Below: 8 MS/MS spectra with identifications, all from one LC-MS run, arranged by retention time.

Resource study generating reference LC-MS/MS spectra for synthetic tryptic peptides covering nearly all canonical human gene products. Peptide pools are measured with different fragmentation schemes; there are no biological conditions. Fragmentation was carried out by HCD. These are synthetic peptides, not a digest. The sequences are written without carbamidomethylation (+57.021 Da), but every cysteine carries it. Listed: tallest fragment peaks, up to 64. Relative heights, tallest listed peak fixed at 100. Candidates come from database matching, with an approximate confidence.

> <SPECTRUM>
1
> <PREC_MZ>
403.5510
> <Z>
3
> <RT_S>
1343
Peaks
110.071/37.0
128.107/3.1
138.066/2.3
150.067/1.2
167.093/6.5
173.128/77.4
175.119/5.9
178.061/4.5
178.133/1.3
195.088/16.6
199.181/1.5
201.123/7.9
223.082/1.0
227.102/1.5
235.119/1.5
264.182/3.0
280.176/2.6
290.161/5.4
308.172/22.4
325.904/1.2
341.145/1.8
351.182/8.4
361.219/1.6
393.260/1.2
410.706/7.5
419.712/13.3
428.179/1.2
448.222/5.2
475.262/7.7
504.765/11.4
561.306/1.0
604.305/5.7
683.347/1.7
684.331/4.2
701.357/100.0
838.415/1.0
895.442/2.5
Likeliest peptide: SLLGHPENSVR 0.99
Observed mass: 1207.631 Da
Assignments:
- 110.071: imm(H)
- 167.093: internal-GH-CO
- 173.128: a2
- 175.119: y1
- 195.088: internal-GH
- 201.123: b2
- 227.102: internal-PE
- 235.119: internal-HP
- 308.172: internal-LGH
- 341.145: internal-PEN
- 351.182: y6^2
- 361.219: y3
- 410.706: y7-H2O^2
- 419.712: y7^2
- 428.179: internal-PENS
- 448.222: y8^2
- 475.262: y4
- 504.765: y9^2
- 561.306: y10^2
- 604.305: y5
- 683.347: y6-H2O
- 684.331: y6-NH3
- 701.357: y6
- 838.415: y7
- 895.442: y8

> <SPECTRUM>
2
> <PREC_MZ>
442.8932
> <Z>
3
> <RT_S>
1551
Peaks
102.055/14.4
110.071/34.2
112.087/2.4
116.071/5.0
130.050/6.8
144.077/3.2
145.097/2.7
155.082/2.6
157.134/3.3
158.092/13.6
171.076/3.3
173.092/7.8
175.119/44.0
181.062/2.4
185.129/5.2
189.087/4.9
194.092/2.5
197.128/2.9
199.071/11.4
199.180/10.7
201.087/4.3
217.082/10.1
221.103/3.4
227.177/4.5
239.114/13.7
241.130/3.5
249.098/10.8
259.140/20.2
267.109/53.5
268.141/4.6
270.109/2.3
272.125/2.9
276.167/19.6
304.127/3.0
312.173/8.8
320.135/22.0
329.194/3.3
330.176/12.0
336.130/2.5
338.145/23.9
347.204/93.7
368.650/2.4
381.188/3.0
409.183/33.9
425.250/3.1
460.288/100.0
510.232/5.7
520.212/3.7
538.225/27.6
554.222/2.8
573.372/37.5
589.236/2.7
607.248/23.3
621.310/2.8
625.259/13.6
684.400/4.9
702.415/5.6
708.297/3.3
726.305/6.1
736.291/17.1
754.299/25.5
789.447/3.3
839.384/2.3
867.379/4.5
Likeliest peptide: HEAAESELLATR 0.99
Observed mass: 1325.658 Da
Assignments:
- 102.055: imm(E)
- 110.071: imm(H)
- 112.087: imm(R-NH3)
- 145.097: internal-AT-CO
- 155.082: internal-AT-H2O
- 157.134: internal-LA-CO
- 158.092: y1-NH3
- 173.092: internal-AT
- 175.119: y1
- 185.129: internal-LA
- 189.087: internal-ES-CO
- 199.071: internal-ES-H2O
- 199.180: internal-LL-CO
- 201.087: internal-EA
- 217.082: internal-ES
- 227.177: internal-LL
- 239.114: a2
- 249.098: b2-H2O
- 259.140: y2-NH3
- 267.109: b2
- 272.125: internal-EAA
- 276.167: y2
- 304.127: b6-H2O^2
- 320.135: b3-H2O
- 329.194: y3-H2O
- 330.176: y3-NH3
- 338.145: b3
- 347.204: y3
- 368.650: b7-H2O^2
- 381.188: a4
- 409.183: b4
- 460.288: y4
- 510.232: a5
- 520.212: b5-H2O
- 538.225: b5
- 573.372: y5
- 607.248: b6-H2O
- 625.259: b6
- 684.400: y6-H2O
- 702.415: y6
- 726.305: a7
- 736.291: b7-H2O
- 754.299: b7
- 789.447: y7
- 839.384: a8
- 867.379: b8

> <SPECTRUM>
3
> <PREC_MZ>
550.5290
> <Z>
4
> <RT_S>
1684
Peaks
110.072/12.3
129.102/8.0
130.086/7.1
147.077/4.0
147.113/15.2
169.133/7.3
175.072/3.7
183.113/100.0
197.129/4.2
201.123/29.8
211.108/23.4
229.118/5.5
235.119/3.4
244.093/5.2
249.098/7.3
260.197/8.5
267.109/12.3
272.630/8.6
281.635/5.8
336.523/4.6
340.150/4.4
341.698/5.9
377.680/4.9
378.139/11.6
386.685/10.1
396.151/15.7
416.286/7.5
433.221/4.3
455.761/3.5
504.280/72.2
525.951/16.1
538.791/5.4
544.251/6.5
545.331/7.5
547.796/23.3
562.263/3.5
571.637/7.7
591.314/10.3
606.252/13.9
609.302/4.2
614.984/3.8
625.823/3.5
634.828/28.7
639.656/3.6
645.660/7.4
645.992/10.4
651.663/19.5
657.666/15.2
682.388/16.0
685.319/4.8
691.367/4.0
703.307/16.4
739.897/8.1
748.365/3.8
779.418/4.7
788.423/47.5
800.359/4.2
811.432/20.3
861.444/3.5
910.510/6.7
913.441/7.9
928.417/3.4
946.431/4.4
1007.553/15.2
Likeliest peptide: EVEEHPPLSSSPVEHEGVLK 0.99
Observed mass: 2198.087 Da
Assignments:
- 110.072: imm(H)
- 129.102: y1-H2O
- 130.086: y1-NH3
- 147.077: internal-SS-CO
- 147.113: y1
- 169.133: internal-PV-CO
- 175.072: internal-SS
- 197.129: internal-PV
- 201.123: a2
- 211.108: b2-H2O
- 229.118: b2
- 235.119: internal-HP
- 249.098: internal-EH-H2O
- 260.197: y2
- 267.109: internal-EH
- 336.523: y9^3
- 340.150: b3-H2O
- 341.698: y6^2
- 378.139: internal-EEH-H2O
- 396.151: internal-EEH
- 416.286: y4
- 504.280: y9^2
- 525.951: y15^3
- 538.791: y10-H2O^2
- 544.251: b10-H2O^2
- 545.331: y5
- 547.796: y10^2
- 571.637: y16^3
- 591.314: y11^2
- 606.252: b5-H2O
- 625.823: y12-H2O^2
- 634.828: y12^2
- 657.666: y18^3
- 682.388: y6
- 691.367: y13^2
- 703.307: b6-H2O
- 739.897: y14^2
- 779.418: y15-H2O^2
- 788.423: y15^2
- 800.359: b7-H2O
- 811.432: y7
- 913.441: b8-H2O
- 1007.553: y9

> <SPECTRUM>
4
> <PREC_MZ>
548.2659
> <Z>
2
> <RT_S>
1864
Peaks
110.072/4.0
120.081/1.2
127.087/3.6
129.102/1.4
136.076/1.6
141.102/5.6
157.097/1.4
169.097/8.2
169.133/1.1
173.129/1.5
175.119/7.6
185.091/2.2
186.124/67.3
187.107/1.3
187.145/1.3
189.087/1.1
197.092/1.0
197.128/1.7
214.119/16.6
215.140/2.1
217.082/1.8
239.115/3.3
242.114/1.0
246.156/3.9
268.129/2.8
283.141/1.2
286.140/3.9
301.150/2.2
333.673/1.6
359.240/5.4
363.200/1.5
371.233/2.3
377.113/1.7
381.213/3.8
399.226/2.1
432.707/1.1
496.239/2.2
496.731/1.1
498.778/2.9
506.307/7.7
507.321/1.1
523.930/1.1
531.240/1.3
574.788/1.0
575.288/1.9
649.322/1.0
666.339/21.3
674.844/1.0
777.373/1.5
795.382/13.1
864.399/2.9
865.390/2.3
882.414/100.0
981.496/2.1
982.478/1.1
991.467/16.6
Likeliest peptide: NVSECFLAR 0.99
Observed mass: 1094.517 Da
Assignments:
- 120.081: imm(F)
- 169.097: internal-VS-H2O
- 175.119: y1
- 186.124: a2
- 187.107: internal-VS
- 189.087: internal-SE-CO
- 197.092: b2-NH3
- 214.119: b2
- 217.082: internal-SE
- 246.156: y2
- 283.141: b3-H2O
- 301.150: b3
- 333.673: y5^2
- 359.240: y3
- 377.113: internal-SEC
- 432.707: y7-H2O^2
- 506.307: y4
- 666.339: y5
- 777.373: y6-H2O
- 795.382: y6
- 864.399: y7-H2O
- 865.390: y7-NH3
- 882.414: y7

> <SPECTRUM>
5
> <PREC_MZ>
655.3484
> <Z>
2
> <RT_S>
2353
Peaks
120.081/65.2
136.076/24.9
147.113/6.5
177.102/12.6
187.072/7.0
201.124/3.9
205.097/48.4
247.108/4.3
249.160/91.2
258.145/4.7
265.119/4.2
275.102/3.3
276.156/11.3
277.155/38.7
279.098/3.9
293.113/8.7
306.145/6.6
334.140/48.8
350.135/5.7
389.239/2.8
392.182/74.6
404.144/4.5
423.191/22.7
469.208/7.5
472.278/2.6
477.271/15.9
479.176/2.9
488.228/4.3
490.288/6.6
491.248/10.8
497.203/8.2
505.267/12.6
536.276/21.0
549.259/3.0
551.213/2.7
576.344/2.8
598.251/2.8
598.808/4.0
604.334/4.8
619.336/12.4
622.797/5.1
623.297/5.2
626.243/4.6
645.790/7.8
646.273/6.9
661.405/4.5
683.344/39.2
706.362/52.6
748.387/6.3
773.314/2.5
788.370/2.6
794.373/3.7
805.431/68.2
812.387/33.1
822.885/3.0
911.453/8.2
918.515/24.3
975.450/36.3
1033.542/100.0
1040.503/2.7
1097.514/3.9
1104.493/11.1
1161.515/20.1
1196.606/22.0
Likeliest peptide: IYDIVSETIEK 0.99
Observed mass: 1308.682 Da
Assignments:
- 136.076: imm(Y)
- 147.113: y1
- 249.160: a2
- 258.145: y2-H2O
- 276.156: y2
- 277.155: b2
- 279.098: internal-YD
- 389.239: y3
- 392.182: b3
- 472.278: y4-H2O
- 477.271: a4
- 490.288: y4
- 491.248: internal-YDIV
- 505.267: b4
- 576.344: a5
- 598.808: y10^2
- 604.334: b5
- 619.336: y5
- 706.362: y6
- 805.431: y7
- 918.515: y8
- 1033.542: y9
- 1196.606: y10

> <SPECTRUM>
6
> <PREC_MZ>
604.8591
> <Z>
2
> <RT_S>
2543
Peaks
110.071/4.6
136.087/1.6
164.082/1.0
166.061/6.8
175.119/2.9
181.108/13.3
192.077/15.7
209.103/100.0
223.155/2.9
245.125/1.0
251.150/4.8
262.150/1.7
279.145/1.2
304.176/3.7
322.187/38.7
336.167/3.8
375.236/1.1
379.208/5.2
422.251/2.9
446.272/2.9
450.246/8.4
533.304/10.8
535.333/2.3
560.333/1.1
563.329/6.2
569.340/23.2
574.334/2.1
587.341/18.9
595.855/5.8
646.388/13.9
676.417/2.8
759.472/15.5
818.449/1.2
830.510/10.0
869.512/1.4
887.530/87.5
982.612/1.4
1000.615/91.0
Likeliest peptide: AHLGALLSALSR 0.99
Observed mass: 1207.704 Da
Assignments:
- 110.071: imm(H)
- 175.119: y1
- 181.108: a2
- 209.103: b2
- 223.155: internal-HL-CO
- 245.125: y2-NH3
- 251.150: internal-HL
- 262.150: y2
- 304.176: b3-H2O
- 322.187: b3
- 375.236: y3
- 379.208: b4
- 422.251: a5
- 446.272: y4
- 450.246: b5
- 533.304: y5
- 535.333: a6
- 560.333: y11-H2O^2
- 563.329: b6
- 569.340: y11^2
- 595.855: precursor-H2O^2
- 646.388: y6
- 676.417: b7
- 759.472: y7
- 830.510: y8
- 869.512: y9-H2O
- 887.530: y9
- 982.612: y10-H2O
- 1000.615: y10

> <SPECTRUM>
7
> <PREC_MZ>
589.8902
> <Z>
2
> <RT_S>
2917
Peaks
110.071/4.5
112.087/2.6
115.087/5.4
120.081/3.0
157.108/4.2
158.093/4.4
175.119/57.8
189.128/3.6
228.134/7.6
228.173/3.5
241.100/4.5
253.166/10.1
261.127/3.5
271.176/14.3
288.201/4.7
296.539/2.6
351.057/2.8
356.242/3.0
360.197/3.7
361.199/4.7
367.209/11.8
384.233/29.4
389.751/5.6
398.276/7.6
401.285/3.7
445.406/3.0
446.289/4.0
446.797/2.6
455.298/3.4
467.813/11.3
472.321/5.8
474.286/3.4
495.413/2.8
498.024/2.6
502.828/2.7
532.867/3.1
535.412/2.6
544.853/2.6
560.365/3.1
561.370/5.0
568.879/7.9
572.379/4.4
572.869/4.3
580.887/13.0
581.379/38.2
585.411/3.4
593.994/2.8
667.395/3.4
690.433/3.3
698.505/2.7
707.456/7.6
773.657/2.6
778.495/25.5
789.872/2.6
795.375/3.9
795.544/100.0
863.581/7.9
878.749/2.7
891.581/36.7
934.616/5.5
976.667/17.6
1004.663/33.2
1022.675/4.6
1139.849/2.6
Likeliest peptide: GGLRPLLALLR 0.99
Observed mass: 1177.766 Da
Assignments:
- 112.087: imm(R-NH3)
- 157.108: y1-H2O
- 158.093: y1-NH3
- 175.119: y1
- 228.134: b3
- 271.176: y2-NH3
- 288.201: y2
- 356.242: a4
- 367.209: b4-NH3
- 384.233: b4
- 389.751: b8^2
- 398.276: y7^2
- 401.285: y3
- 446.289: b9^2
- 455.298: y4-NH3
- 467.813: y8-NH3^2
- 472.321: y4
- 502.828: b10^2
- 532.867: y9^2
- 561.370: y10^2
- 580.887: precursor-H2O^2
- 581.379: precursor-NH3^2
- 585.411: y5
- 690.433: b7-NH3
- 698.505: y6
- 707.456: b7
- 778.495: b8
- 795.544: y7
- 863.581: a9
- 891.581: b9
- 934.616: y8-NH3
- 976.667: a10
- 1004.663: b10

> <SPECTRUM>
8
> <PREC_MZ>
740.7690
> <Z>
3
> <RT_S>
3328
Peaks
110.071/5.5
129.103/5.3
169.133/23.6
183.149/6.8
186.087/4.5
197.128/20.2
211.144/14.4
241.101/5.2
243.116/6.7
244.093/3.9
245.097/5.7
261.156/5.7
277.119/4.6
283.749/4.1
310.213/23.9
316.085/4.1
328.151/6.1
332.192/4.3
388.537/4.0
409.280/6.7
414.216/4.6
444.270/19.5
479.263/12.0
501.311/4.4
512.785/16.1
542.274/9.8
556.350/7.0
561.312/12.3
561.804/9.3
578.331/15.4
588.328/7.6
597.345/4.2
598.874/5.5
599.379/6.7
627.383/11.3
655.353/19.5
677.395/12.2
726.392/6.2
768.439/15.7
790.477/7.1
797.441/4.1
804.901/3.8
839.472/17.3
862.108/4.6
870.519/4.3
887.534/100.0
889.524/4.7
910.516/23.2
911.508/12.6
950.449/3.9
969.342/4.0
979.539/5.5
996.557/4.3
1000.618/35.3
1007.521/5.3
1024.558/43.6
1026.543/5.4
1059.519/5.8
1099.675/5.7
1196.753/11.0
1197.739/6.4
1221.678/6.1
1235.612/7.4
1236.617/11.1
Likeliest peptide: YLHQLIAANPVLPLVVFANK 0.99
Observed mass: 2219.285 Da
Assignments:
- 110.071: imm(H)
- 129.103: y1-H2O
- 169.133: internal-PV-CO
- 183.149: internal-LP-CO
- 186.087: internal-AN
- 197.128: internal-PV
- 211.144: internal-LP
- 261.156: y2
- 310.213: internal-PVL
- 332.192: y3
- 409.280: internal-PLVV
- 414.216: b3
- 444.270: y8^2
- 479.263: y4
- 512.785: b9^2
- 542.274: b4
- 556.350: internal-PLVVF
- 561.312: b10^2
- 578.331: y5
- 598.874: y11^2
- 599.379: y11^2 isotope
- 627.383: internal-PLVVFA
- 655.353: b5
- 677.395: y6
- 768.439: b6
- 790.477: y7
- 839.472: b7
- 870.519: y8-NH3
- 887.534: y8
- 910.516: b8
- 996.557: a9
- 1000.618: y9
- 1007.521: b9-NH3
- 1024.558: b9
- 1099.675: y10
- 1196.753: y11